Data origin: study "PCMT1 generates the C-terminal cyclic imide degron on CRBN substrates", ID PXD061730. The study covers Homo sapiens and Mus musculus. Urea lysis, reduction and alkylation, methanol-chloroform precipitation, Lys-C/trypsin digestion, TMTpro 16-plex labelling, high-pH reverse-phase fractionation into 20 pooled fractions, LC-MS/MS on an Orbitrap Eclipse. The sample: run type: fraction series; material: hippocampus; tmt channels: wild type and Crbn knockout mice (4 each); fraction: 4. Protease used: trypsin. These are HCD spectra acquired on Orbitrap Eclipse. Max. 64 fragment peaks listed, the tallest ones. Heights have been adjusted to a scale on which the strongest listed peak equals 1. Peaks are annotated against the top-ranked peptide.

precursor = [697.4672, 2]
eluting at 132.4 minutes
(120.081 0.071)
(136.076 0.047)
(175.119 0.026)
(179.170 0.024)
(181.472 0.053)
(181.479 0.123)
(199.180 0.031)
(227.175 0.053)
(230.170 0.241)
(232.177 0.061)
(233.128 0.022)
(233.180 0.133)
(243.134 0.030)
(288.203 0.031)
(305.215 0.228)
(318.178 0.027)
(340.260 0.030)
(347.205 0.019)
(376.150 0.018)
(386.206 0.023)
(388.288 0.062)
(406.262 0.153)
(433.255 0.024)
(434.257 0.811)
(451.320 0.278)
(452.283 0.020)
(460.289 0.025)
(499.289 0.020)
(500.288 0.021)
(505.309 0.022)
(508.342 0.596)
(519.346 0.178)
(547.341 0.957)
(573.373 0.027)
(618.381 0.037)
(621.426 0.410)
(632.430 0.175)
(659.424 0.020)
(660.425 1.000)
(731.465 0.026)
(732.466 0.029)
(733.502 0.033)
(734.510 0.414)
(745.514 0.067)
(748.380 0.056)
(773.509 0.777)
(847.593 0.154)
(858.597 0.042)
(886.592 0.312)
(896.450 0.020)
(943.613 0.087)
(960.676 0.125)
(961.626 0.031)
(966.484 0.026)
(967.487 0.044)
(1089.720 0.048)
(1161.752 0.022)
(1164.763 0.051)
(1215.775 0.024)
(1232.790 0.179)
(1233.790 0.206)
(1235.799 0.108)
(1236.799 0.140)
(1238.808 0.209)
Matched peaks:
  451.32 y1
  508.34 y2
  621.43 y3
  734.51 y4
  847.59 y5
  960.68 y6
  434.26 b1
  547.34 b2
  660.43 b3
  773.51 b4
  886.59 b5
  943.61 b6
  406.26 a1
  519.35 a2
  632.43 a3
  745.51 a4
  858.60 a5
  199.18 int LI-CO
  227.18 int LI
  340.26 int LIL
  305.22 tag ion
Leading candidate: [TMTpro]-ELILLGK[TMTpro]
Match probability: 99%
Mods: a TMTpro tag on the N-terminus and a TMTpro tag on K7 | Chemical formula: C53[13C]14H118N10[15N]4O16 | Share of listed intensity explained: 73% | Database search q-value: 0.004 | Protein match: Transcription factor A, mitochondrial (Tfam, P40630) | Species: Mus musculus | Precursor neutral mass: 1392.920 Da | Residues whose order the peaks leave open: none